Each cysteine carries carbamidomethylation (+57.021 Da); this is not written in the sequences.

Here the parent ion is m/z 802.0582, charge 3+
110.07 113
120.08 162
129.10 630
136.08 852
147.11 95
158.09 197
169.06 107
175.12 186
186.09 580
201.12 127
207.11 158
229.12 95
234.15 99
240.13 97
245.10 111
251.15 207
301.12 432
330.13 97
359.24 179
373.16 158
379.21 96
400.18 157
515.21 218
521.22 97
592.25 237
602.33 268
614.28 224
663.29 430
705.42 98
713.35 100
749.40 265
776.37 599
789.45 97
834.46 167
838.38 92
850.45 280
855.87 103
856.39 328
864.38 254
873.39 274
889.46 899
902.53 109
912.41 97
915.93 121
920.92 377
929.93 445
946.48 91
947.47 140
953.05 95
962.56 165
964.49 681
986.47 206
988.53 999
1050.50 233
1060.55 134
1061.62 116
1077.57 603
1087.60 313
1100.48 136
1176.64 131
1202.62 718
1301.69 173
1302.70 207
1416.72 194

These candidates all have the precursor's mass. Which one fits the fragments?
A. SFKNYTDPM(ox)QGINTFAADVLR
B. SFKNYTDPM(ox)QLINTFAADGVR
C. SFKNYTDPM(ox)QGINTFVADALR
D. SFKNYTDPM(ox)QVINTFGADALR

Best fit: D

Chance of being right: 99%
Assigned peaks: [(120.08, "immonium F"), (136.08, "immonium Y"), (158.09, "y_1-NH3"), (175.12, "y_1"), (207.11, "a_2"), (359.24, "y_3"), (373.16, "int(PM(ox)Q)"), (602.33, "y_6"), (749.40, "y_7"), (838.38, "b_7-H2O"), (850.45, "y_8"), (856.39, "b_7"), (946.48, "y_9-H2O"), (947.47, "y_9-NH3"), (964.49, "y_9"), (1060.55, "y_10-NH3"), (1077.57, "y_10"), (1100.48, "b_9"), (1176.64, "y_11")]